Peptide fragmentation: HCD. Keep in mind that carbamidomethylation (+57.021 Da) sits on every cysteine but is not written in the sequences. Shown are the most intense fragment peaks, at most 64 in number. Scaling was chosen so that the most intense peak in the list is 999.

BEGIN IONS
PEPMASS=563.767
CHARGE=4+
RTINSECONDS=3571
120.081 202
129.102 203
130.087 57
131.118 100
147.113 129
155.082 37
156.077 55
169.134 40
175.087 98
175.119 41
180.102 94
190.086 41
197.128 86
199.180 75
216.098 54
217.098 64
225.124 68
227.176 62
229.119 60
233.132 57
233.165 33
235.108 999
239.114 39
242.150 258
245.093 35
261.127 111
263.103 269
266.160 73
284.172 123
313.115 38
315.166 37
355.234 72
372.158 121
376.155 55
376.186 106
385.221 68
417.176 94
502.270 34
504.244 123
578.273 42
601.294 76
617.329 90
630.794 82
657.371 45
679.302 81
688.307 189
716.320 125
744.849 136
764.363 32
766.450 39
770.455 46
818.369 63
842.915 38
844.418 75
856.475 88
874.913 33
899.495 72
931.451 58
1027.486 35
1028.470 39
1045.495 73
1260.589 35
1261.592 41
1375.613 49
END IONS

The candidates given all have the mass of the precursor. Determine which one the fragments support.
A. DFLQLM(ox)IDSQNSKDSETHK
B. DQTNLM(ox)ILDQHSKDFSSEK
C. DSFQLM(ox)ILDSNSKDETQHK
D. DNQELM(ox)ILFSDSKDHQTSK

Which one? A, DFLQLM(ox)IDSQNSKDSETHK. Count the b and y ions that match: 20 for A, 1 for B, 2 for C and 3 for D.

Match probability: 0.99
Labelled peaks:
| m/z | ion |
|---|---|
| 147.113 | y1+ |
| 284.172 | y2+ |
| 385.221 | y3+ |
| 601.294 | y5+ |
| 716.320 | y6+ |
| 844.418 | y7+ |
| 931.451 | y8+ |
| 1045.495 | y9+ |
| 1260.589 | y11+ |
| 630.794 | y11++ |
| 1375.613 | y12+ |
| 688.307 | y12++ |
| 744.849 | y13++ |
| 818.369 | y14++ |
| 874.913 | y15++ |
| 263.103 | b2+ |
| 376.186 | b3+ |
| 504.244 | b4+ |
| 617.329 | b5+ |
| 764.363 | b6+ |
| 129.102 | y1-H2O+ |
| 130.087 | y1-NH3+ |
| 266.160 | y2-H2O+ |
| 1027.486 | y9-H2O+ |
| 1028.470 | y9-NH3+ |
| 578.273 | y10-H2O++ |
| 679.302 | y12-H2O++ |
| 842.915 | y15-CH4SO++ |
| 245.093 | b2-H2O+ |
| 235.108 | a2+ |
| 216.098 | int. SQ |
| 229.119 | int. ID |
| 233.132 | int. LM(ox)-CO |
| 239.114 | int. TH |
| 242.150 | int. LQ |
| 261.127 | int. LM(ox) |
| 355.234 | int. LQL |
| 376.155 | int. M(ox)ID |
| 417.176 | int. SQNS |
| 502.270 | int. LQLM(ox) |
| 120.081 | F immonium |
| 1261.592 | y11+ M+1 |